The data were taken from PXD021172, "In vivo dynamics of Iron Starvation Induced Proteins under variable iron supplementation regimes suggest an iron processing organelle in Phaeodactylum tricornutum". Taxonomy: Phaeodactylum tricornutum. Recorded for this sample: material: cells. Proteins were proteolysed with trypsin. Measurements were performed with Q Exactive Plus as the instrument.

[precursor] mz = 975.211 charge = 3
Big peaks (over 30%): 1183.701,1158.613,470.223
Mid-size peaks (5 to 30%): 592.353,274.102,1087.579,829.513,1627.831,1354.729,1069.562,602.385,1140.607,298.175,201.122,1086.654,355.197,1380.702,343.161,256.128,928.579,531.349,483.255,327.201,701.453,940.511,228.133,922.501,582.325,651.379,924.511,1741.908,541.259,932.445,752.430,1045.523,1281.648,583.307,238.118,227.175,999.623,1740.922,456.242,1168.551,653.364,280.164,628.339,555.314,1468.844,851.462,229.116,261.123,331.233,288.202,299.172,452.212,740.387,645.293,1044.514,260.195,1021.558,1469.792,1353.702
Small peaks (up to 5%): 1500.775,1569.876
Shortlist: {"ILSSIHTSTFAPVTGDIPSAVQVASLALK": 0.99}
Modified residues: none | Intensity explained: 80% | Cleavages seen: 20 of 28 | Observed mass: 2922.611 Da | Order not shown by the fragments: S3-H6, S8-T9, G15-D16, S25-L26, L28-K29
Identified fragments:
- 201.122: int LS
- 227.175: b_2
- 228.133: int VQ
- 229.116: int DI
- 238.118: int PSA-H2O
- 256.128: int PSA
- 260.195: y_2
- 274.102: int TGD
- 280.164: int PVT-H2O
- 298.175: int PVT
- 299.172: int AVQ
- 327.201: int VQV
- 331.233: y_3
- 355.197: int PVTG
- 470.223: int PVTGD
- 483.255: int PSAVQ
- 531.349: y_5
- 582.325: int PSAVQV
- 583.307: int PVTGDI
- 592.353: y_12++
- 602.385: y_6
- 628.339: b_12++
- 651.379: b_6
- 701.453: y_7
- 752.430: b_7
- 829.513: y_8
- 922.501: b_9-H2O
- 928.579: y_9
- 940.511: b_9
- 999.623: y_10
- 1069.562: b_10-H2O
- 1086.654: y_11
- 1087.579: b_10
- 1140.607: b_11-H2O
- 1158.613: b_11
- 1183.701: y_12
- 1354.729: b_13
- 1468.844: y_15
- 1569.876: y_16
- 1627.831: b_16
- 1740.922: b_17